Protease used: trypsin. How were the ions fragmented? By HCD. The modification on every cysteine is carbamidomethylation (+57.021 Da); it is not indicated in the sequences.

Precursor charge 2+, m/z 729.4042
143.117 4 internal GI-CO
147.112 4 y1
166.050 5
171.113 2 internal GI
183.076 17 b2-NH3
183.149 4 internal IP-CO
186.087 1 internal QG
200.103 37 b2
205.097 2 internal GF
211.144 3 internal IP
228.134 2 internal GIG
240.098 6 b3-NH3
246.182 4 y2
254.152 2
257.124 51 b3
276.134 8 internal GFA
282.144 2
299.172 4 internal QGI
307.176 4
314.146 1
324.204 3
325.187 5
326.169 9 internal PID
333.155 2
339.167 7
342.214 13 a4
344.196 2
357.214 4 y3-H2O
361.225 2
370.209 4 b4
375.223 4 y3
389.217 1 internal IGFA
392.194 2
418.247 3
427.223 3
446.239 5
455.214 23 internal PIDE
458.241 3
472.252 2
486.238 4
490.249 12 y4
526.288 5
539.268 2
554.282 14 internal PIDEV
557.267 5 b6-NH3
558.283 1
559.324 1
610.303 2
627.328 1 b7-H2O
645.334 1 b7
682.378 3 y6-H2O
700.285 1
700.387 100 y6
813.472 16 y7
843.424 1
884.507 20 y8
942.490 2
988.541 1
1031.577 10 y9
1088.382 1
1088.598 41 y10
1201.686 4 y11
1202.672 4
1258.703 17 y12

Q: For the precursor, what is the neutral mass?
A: 1456.794 Da [(m/z − 1.00728) × 2].

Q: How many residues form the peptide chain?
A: It has 14 residues.

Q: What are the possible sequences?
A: AQGIGFAIPIDEVK (0.99)